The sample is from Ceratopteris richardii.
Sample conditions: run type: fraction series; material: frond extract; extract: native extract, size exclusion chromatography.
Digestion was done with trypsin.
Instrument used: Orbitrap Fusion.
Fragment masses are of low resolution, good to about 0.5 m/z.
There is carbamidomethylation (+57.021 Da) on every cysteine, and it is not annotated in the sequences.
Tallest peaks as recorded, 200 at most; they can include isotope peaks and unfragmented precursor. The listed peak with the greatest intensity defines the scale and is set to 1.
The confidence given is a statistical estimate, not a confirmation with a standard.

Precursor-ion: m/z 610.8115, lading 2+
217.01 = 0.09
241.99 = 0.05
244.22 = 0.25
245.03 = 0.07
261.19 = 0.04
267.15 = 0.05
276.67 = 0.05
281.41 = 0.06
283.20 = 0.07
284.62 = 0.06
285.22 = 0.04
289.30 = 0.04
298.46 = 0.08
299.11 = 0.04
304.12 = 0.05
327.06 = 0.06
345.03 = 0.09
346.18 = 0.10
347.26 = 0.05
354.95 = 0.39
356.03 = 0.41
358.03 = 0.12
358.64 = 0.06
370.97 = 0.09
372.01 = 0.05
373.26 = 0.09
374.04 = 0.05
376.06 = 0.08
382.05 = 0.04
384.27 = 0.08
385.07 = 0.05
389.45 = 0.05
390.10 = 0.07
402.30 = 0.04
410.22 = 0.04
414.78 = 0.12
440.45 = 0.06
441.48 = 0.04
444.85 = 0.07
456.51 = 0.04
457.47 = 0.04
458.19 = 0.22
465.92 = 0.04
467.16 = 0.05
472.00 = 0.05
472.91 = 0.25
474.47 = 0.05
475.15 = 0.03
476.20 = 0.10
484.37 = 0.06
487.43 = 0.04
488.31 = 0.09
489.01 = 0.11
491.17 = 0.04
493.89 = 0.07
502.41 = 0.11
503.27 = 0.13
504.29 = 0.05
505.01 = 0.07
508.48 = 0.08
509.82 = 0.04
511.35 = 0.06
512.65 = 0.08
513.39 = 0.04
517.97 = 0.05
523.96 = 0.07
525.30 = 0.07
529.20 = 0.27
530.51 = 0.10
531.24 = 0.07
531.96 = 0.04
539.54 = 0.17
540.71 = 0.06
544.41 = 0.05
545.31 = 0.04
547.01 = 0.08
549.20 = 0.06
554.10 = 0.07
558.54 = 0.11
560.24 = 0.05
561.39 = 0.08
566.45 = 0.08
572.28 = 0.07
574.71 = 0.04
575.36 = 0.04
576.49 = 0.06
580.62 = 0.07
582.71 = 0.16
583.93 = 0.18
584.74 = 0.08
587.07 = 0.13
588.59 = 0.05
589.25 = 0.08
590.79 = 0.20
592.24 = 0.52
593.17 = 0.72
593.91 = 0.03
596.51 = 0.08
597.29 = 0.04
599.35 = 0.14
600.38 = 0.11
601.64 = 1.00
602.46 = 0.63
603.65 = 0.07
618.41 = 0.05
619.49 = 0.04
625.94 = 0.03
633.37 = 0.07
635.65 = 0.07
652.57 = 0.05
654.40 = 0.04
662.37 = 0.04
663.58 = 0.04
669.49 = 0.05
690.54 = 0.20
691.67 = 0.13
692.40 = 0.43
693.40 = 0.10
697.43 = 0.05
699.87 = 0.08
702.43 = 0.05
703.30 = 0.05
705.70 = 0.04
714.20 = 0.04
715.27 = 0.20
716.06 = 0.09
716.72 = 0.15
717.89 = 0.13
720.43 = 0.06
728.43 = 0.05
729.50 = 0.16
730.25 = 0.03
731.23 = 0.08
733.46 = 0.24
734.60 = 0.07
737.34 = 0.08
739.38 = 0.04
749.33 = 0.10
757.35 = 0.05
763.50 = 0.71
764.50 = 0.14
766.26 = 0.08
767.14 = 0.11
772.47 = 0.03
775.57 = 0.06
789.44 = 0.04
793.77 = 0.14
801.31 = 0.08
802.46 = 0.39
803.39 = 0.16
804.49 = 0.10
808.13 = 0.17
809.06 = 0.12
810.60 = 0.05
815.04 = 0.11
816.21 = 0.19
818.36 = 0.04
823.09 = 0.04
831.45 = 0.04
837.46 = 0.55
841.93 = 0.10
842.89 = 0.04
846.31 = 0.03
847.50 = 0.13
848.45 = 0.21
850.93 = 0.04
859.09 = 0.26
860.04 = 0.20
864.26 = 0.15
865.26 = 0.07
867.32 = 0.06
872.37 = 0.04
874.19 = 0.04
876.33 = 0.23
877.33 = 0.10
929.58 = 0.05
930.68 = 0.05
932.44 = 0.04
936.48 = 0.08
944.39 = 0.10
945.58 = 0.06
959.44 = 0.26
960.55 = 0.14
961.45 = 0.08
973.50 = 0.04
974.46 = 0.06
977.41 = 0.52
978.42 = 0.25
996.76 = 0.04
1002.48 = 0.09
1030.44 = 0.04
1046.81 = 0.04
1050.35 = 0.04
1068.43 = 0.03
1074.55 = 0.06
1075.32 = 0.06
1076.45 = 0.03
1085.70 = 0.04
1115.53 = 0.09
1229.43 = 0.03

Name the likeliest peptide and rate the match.
1. DTQLAGYDIPK - secure, 99%

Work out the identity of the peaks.
b2 217.01
y2 244.22
b3-H2O 327.06
b3 345.03
b4 458.19
b5 529.20
parent-H2O++ 601.64
y6 692.40
y6 iso1 693.40
b7-H2O 731.23
b7 749.33
y7 763.50
y7 iso1 764.50
b8-H2O 846.31
b8 864.26
b8 iso1 865.26
y8 876.33
y8 iso1 877.33
b9-H2O 959.44
b9-H2O iso1 960.55
b9 977.41
b9 iso1 978.42
b10 1074.55

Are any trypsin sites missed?
No, none.

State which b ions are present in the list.
b2, b3, b4, b5, b7, b8, b9 and b10.

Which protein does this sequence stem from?
Cytochrome P450 (KP509_26G020300, A0A8T2RK63), residues 397 to 407.